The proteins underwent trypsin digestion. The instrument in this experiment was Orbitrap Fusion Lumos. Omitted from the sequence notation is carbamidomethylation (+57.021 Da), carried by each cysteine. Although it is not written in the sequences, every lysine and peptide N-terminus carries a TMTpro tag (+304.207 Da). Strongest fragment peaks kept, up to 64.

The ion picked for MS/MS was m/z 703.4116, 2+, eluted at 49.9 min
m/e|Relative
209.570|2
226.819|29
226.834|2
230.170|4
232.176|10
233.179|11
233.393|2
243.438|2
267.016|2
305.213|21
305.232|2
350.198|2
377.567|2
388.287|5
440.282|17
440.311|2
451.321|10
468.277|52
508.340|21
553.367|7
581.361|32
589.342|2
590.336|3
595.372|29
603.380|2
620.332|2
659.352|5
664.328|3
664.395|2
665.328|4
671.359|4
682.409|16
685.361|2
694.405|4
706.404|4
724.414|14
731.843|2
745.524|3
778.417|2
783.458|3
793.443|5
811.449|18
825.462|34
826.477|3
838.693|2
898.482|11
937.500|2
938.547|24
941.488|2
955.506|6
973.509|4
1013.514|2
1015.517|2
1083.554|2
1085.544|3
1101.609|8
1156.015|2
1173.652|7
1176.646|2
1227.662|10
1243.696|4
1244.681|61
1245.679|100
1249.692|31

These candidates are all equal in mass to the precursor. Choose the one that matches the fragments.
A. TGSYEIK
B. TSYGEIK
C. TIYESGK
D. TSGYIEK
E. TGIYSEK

TIYESGK, candidate C.

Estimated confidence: very likely
Labelled peaks: y3 = 595.372, y2 = 508.340, cleaved tag = 305.213, b4 = 811.449, b3 = 682.409, y4 = 724.414, b5 = 898.482, y1 = 451.321, b6 = 955.506, b4-H2O = 793.443, precursor-H2O++ = 694.405, y4-H2O = 706.404, a4 = 783.458, b6-H2O = 937.500, b3-H2O = 664.395